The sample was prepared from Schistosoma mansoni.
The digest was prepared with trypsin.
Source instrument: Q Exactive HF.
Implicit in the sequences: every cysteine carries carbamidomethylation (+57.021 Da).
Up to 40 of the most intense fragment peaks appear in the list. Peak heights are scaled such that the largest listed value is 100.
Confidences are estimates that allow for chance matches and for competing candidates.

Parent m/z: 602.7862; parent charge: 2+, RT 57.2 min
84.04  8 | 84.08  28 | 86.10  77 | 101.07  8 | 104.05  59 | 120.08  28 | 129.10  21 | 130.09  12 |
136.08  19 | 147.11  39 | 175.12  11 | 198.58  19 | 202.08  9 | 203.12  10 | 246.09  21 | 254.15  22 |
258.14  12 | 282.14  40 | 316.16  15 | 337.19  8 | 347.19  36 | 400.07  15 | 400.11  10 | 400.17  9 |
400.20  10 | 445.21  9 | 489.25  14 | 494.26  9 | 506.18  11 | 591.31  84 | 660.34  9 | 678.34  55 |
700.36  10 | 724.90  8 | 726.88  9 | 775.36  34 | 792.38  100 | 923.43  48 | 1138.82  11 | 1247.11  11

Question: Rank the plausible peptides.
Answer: {"(-17.03)-QAVMNSPFAEK": "99%"}

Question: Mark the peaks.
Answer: 147.11 = y1 +K | 347.19 = y3 +AE | 494.26 = y4 +F | 591.31 = y5 +P | 678.34 = y6 +S | 792.38 = y7 +N | 923.43 = y8 +M | 282.14 = b3 +(-17.03)-QAV | 129.10 = y1-H2O | 130.09 = y1-NH3 | 258.14 = y2-H2O | 660.34 = y6-H2O | 775.36 = y7-NH3 | 84.04 = a1 | 254.15 = a3 | 202.08 = NS internal | 246.09 = MN internal | 316.16 = PFA internal | 445.21 = PFAE internal | 84.08 = Imm-K-NH3 | 101.07 = Imm-Q | 104.05 = Imm-M | 120.08 = Imm-F